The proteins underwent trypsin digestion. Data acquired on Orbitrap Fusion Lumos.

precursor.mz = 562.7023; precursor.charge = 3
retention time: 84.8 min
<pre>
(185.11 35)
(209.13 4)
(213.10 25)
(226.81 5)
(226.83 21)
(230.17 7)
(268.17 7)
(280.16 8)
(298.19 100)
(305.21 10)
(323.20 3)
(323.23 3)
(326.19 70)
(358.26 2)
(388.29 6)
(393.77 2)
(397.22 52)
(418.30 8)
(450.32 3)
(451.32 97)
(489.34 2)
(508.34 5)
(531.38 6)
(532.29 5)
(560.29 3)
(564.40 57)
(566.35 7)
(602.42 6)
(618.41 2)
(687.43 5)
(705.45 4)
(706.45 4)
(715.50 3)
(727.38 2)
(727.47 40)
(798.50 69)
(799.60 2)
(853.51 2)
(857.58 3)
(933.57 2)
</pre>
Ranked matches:
1) (tmtpro)-ALLLAALAHGK(tmtpro) [moderate, 80%]
Measured neutral mass: 1685.085 Da
Peak assignments: 451.32 y1, 508.34 y2, 323.20 y3²⁺, 489.34 b2, 602.42 b3, 715.50 b4, 857.58 b6, 305.21 cleaved tag